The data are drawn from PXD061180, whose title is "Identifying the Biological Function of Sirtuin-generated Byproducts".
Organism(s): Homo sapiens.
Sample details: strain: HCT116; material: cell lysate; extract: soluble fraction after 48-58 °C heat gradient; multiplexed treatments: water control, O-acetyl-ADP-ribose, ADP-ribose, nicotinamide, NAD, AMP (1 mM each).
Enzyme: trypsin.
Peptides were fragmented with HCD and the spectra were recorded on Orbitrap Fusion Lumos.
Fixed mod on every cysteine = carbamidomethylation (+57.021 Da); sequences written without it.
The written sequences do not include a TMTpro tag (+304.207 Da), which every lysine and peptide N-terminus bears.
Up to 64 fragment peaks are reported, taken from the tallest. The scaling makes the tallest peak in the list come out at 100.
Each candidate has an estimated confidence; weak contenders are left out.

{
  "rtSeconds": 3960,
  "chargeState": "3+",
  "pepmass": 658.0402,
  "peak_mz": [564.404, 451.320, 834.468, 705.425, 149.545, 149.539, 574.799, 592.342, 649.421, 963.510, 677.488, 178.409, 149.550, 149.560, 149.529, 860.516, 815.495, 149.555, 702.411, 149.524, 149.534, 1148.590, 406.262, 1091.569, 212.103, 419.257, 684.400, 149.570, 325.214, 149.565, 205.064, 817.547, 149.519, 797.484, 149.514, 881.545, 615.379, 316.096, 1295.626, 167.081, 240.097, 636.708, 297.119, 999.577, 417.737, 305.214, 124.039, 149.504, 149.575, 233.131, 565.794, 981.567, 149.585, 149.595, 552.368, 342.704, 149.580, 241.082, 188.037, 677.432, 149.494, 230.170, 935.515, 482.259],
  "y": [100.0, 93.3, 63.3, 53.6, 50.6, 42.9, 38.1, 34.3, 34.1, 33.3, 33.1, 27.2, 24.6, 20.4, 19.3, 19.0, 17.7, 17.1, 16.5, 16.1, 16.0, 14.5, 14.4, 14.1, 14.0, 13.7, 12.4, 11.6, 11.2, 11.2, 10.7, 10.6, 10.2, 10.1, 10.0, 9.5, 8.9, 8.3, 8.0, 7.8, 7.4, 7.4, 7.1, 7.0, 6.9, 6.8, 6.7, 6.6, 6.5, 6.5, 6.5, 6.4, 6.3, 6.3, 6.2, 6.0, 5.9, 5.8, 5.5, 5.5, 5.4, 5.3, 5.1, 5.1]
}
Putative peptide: TWLEEQGM[Oxidation]ILK
P(correct): 0.99
Modifications: oxidation on M8 | Precursor mass error: -0.4 ppm | Backbone bonds with an ion: 10 of 10
Peak assignments: internal-GM[Oxidation] = 205.06; intact tag = 305.21; b1 = 406.26; y1 = 451.32; y2 = 564.40; b2 = 592.34; precursor-CH4SO+++ = 636.71; a3 = 677.43; y3 = 677.49; b3 = 705.43; y5-CH4SO = 817.55; b4 = 834.47; y5 = 881.55; a5 = 935.52; b5 = 963.51; b6 = 1091.57; b7 = 1148.59; b8 = 1295.63